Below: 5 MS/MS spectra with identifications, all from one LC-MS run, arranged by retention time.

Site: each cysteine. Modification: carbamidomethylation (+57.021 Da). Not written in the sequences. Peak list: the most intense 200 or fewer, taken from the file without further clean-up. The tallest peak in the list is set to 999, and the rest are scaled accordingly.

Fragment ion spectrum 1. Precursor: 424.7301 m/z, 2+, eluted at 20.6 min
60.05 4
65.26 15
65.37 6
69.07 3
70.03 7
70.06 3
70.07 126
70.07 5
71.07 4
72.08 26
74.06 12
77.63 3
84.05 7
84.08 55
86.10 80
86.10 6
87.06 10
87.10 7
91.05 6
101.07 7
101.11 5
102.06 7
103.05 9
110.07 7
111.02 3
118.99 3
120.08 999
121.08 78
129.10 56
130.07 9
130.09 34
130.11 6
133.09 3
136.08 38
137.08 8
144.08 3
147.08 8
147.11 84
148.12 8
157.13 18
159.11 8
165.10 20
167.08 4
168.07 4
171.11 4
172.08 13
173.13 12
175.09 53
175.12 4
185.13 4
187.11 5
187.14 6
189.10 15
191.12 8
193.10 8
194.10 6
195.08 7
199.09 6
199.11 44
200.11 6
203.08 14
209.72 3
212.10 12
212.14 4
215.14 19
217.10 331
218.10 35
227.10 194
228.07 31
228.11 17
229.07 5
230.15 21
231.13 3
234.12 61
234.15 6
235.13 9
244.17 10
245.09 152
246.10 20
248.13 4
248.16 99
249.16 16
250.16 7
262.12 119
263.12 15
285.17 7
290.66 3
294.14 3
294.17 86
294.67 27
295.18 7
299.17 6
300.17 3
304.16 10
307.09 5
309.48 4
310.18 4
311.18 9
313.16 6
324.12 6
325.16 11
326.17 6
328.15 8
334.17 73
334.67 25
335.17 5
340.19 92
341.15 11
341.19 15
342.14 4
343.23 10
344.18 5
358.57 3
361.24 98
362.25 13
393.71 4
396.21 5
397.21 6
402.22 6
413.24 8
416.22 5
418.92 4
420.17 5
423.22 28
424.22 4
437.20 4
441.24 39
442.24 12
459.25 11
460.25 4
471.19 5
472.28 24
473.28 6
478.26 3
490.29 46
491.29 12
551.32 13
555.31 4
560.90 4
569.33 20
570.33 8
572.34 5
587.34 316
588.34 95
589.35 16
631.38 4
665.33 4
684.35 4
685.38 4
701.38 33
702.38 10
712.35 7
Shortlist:
- FNPELTK: secure
Calculated mass: 847.4440 Da; Share of listed intensity explained: 75%; Bonds covered: 6 of 6; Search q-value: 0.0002; Residues whose order the peaks leave open: none
Peak assignments: 70.07 Imm-P, 71.07 Imm-P isotope, 74.06 Imm-T, 84.05 Imm-E-H2O, 84.08 Imm-K-NH3, 86.10 Imm-L/I, 87.06 Imm-N, 87.10 Imm-L/I isotope, 101.11 Imm-K, 102.06 Imm-E, 120.08 Imm-F, 121.08 Imm-F isotope, 129.10 y1-H2O, 130.09 y1-NH3, 130.11 y1-H2O isotope, 147.11 y1, 148.12 y1 isotope, 187.14 int(LT-CO), 199.11 int(PE-CO), 200.11 int(PE-CO) isotope, 212.10 int(NP), 215.14 int(LT), 227.10 int(PE), 228.11 int(PE) isotope, 230.15 y2-H2O, 231.13 y2-NH3, 234.12 a2, 235.13 a2 isotope, 245.09 b2-NH3, 246.10 b2-NH3 isotope, 248.16 y2, 249.16 y2 isotope, 250.16 y2 2nd isotope, 262.12 b2, 263.12 b2 isotope, 285.17 y5-H2O++, 294.17 y5++, 294.67 y5++ isotope, 295.18 y5++ 2nd isotope, 326.17 int(ELT-H2O), 340.19 int(PEL), 341.15 int(NPE), 341.19 int(PEL) isotope, 342.14 b3-NH3, 343.23 y3-H2O, 344.18 int(ELT), 361.24 y3, 362.25 y3 isotope, 416.22 precursor-NH3++, 441.24 int(PELT), 442.24 int(PELT) isotope, 471.19 b4-NH3, 472.28 y4-H2O, 473.28 y4-H2O isotope, 490.29 y4, 491.29 y4 isotope, 569.33 y5-H2O, 570.33 y5-H2O isotope, 587.34 y5, 588.34 y5 isotope, 589.35 y5 2nd isotope, 684.35 y6-NH3, 701.38 y6, 702.38 y6 isotope

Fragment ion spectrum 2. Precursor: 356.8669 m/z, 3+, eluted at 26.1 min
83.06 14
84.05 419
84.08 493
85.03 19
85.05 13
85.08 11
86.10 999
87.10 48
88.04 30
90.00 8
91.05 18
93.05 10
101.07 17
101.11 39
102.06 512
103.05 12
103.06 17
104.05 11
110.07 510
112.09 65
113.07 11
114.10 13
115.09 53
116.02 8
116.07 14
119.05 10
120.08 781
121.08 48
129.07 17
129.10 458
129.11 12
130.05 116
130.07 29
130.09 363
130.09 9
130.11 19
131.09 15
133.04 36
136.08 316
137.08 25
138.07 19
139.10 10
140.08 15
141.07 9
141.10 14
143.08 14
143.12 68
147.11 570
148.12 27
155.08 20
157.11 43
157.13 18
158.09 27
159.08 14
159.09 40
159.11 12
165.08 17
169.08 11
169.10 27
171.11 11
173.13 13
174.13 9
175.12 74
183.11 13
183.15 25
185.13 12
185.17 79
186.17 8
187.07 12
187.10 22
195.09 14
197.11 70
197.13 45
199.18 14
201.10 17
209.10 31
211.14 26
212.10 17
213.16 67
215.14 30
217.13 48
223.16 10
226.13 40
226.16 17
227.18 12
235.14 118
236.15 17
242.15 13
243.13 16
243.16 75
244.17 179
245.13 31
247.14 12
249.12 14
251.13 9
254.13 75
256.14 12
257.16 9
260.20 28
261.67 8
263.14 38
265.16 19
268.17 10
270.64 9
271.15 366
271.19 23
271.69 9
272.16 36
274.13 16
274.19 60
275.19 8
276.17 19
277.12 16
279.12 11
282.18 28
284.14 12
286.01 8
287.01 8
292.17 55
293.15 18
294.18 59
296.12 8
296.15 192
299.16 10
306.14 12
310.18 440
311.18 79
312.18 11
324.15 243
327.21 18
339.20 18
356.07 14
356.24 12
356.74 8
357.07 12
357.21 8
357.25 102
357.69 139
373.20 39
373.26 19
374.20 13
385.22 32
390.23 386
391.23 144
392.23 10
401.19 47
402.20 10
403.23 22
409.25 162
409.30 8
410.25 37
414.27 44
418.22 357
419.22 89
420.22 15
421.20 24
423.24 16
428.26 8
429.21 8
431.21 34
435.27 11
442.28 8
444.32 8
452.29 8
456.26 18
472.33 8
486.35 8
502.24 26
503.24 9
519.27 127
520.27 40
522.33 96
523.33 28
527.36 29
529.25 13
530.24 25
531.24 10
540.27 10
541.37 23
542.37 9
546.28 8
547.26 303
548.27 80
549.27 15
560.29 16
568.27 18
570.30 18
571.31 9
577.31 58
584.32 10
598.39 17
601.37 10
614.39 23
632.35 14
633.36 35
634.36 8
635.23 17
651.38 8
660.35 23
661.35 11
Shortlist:
- RNFEIVYK: secure
Calculated mass: 1067.5764 Da; Share of listed intensity explained: 69%; Bonds covered: 6 of 7; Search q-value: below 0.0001; Residues whose order the peaks leave open: R1-N2
Peak assignments: 84.05 Imm-E-H2O, 84.08 Imm-K-NH3, 85.05 Imm-E-H2O isotope, 85.08 Imm-K-NH3 isotope, 86.10 Imm-L/I, 87.10 Imm-L/I isotope, 101.11 Imm-K, 102.06 Imm-E, 103.06 Imm-E isotope, 112.09 Imm-R-NH3, 120.08 Imm-F, 121.08 Imm-F isotope, 129.10 y1-H2O, 129.11 a1, 130.09 y1-NH3, 131.09 y1-NH3 isotope, 136.08 Imm-Y, 137.08 Imm-Y isotope, 147.11 y1, 148.12 y1 isotope, 185.17 int(IV-CO), 186.17 int(IV-CO) isotope, 201.10 b3-NH3++, 213.16 int(IV), 215.14 int(EI-CO), 235.14 int(VY-CO), 236.15 int(VY-CO) isotope, 243.13 int(EI), 243.16 a2, 249.12 int(FE-CO), 254.13 b2-NH3, 261.67 y4++, 263.14 int(VY), 271.15 b2, 272.16 b2 isotope, 277.12 int(FE), 292.17 y2-H2O, 293.15 y2-NH3, 310.18 y2, 311.18 y2 isotope, 312.18 y2 2nd isotope, 390.23 a3, 391.23 y3-H2O, 401.19 b3-NH3, 402.20 b3-NH3 isotope, 409.25 y3, 410.25 y3 isotope, 418.22 b3, 419.22 b3 isotope, 420.22 b3 2nd isotope, 519.27 a4, 520.27 a4 isotope, 522.33 y4, 523.33 y4 isotope, 529.25 b4-H2O, 530.24 b4-NH3, 531.24 b4-NH3 isotope, 547.26 b4, 548.27 b4 isotope, 549.27 b4 2nd isotope, 632.35 a5, 633.36 y5-H2O, 634.36 y5-H2O isotope, 651.38 y5, 660.35 b5, 661.35 b5 isotope

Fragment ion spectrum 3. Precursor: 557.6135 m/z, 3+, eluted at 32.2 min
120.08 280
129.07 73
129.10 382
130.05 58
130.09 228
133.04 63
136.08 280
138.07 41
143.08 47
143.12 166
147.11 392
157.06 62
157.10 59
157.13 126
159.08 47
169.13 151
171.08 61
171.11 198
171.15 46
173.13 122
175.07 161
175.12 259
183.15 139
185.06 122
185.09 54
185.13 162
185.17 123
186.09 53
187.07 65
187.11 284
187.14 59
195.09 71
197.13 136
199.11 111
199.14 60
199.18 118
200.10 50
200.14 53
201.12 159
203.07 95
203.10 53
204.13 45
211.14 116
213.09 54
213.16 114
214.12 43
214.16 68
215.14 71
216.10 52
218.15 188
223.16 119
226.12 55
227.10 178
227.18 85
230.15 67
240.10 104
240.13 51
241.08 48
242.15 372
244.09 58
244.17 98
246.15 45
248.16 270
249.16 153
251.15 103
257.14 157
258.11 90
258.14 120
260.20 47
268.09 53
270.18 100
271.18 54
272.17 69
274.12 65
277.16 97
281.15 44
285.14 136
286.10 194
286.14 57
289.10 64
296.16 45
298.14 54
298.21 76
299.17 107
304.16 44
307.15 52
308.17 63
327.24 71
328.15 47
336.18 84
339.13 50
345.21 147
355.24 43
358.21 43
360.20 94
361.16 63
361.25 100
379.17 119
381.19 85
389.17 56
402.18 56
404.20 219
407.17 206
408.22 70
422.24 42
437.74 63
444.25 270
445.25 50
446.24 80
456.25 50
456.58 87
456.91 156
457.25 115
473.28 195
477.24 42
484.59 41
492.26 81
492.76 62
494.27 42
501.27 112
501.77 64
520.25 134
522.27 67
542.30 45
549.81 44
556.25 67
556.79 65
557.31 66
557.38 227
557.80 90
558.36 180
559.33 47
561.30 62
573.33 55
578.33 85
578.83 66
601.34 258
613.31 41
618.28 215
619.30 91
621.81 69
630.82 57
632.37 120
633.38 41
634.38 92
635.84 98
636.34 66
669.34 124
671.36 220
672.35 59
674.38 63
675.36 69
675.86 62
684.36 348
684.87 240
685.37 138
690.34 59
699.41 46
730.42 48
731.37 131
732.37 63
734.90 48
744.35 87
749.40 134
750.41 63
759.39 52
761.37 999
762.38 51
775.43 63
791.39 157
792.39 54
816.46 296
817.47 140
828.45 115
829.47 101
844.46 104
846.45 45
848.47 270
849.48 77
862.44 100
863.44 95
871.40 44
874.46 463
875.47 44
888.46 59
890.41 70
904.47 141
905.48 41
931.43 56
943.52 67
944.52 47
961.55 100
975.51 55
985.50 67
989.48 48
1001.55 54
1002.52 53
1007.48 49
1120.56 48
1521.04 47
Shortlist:
- DSTPDGHIVDSSVITK: secure
Calculated mass: 1669.8159 Da; Share of listed intensity explained: 19%; Bonds covered: 12 of 15; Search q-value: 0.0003; Residues whose order the peaks leave open: D1-S2, S11-V13
Peak assignments: 129.10 y1-H2O, 130.09 y1-NH3, 147.11 y1, 175.07 a2, 185.06 b2-H2O, 203.07 b2, 230.15 y2-H2O, 248.16 y2, 286.10 b3-H2O, 361.25 y3, 456.58 y13+++, 549.81 y10++, 578.33 y11++, 578.83 y11++ isotope, 634.38 y6, 635.84 y12++, 636.34 y12++ isotope, 675.36 y13-H2O++, 675.86 y13-H2O++ isotope, 684.36 y13++, 684.87 y13++ isotope, 685.37 y13++ 2nd isotope, 734.90 y14++, 749.40 y7, 750.41 y7 isotope, 848.47 y8, 849.48 y8 isotope, 961.55 y9
Apparently also in the isolation window: IGQPSPLFQK [z=2] - 171.11 b2, 299.17 b3, 422.24 y3, 632.37 y5, 816.46 y7, 944.52 y8, 1001.55 y9

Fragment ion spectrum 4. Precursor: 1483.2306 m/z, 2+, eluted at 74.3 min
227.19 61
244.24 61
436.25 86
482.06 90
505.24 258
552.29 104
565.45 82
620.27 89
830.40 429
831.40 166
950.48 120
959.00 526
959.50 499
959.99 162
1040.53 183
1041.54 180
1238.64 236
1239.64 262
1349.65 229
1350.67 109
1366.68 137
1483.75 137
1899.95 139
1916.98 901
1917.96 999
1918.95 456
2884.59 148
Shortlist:
- DLGTSAFEDLPPLQDQPTPLPIDQSDR: probable
Calculated mass: 2964.4353 Da; Share of listed intensity explained: 64%; Bonds covered: 7 of 26; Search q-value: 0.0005; Residues whose order the peaks leave open: D1-L10, P11-D15, P17-T18, P19-L20, P21-I22, Q24-R27
Peak assignments: 436.25 int(PPLQ), 505.24 y4, 620.27 y5, 830.40 y7, 831.40 y7 isotope, 950.48 y17-NH3++, 959.00 y17++, 959.50 y17++ isotope, 959.99 y17++ 2nd isotope, 1040.53 y9, 1041.54 y9 isotope, 1238.64 y11, 1239.64 y11 isotope, 1366.68 y12, 1899.95 y17-NH3, 1916.98 y17

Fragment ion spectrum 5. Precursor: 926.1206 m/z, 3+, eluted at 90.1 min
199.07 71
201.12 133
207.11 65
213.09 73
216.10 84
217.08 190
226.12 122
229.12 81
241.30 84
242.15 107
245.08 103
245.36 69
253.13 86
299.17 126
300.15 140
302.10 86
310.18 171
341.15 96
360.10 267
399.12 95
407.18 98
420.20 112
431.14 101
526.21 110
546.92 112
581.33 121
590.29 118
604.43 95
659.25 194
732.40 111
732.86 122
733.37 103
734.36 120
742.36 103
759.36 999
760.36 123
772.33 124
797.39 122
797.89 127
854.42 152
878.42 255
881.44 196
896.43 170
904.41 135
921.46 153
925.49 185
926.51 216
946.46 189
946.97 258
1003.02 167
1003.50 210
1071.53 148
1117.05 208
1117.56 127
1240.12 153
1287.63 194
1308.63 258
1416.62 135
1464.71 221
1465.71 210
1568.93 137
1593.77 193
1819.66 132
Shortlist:
- DAIDEDLLNAIEGVANNIHPQNGSEK: probable
Calculated mass: 2775.3311 Da; Share of listed intensity explained: 58%; Bonds covered: 11 of 25; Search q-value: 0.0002; Residues whose order the peaks leave open: D1-I3, D4-E5, N9-I11, G13-V14, A15-I18, P20-N22, G23-K26
Peak assignments: 199.07 int(SE-H2O), 201.12 int(ID-CO), 217.08 int(SE), 226.12 int(PQ), 229.12 int(ID), 245.08 int(DE), 299.17 int(LNA), 300.15 b3, 360.10 int(DED), 420.20 y4, 526.21 b5-H2O, 659.25 b6, 732.86 y14++, 733.37 y14++ isotope, 759.36 y7, 760.36 y7 isotope, 772.33 b7, 797.39 y15++, 797.89 y15++ isotope, 878.42 y8-H2O, 896.43 y8, 946.46 y18++, 946.97 y18++ isotope, 1003.02 y19++, 1117.05 y21++, 1117.56 y21++ isotope, 1308.63 y12, 1464.71 y14, 1465.71 y14 isotope, 1593.77 y15

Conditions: Proteolytic enzyme: trypsin. The fragments were produced by HCD.